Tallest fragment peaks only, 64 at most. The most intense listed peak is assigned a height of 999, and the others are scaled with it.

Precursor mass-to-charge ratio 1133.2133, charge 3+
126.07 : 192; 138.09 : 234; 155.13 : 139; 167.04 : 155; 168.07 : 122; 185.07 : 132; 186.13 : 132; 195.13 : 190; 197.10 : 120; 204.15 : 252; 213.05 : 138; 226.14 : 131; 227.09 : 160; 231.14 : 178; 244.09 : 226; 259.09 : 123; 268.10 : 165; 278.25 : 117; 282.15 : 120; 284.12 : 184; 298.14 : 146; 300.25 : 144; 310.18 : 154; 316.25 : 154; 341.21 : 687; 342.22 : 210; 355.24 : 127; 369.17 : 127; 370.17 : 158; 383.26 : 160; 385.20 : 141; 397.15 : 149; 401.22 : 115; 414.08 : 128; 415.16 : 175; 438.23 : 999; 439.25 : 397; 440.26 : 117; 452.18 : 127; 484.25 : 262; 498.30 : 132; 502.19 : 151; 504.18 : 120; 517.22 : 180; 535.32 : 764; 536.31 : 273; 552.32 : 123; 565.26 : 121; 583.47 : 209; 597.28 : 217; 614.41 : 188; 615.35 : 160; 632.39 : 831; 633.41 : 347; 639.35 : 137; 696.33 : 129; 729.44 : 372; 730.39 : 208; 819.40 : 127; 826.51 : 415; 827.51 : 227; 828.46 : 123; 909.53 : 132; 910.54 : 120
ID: no reliable match
Neutral mass: 3396.618 Da

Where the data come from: Sample source (organism): Mus musculus. Instrument = Orbitrap Fusion Lumos. Fragment masses are of low resolution, good to about 0.5 m/z.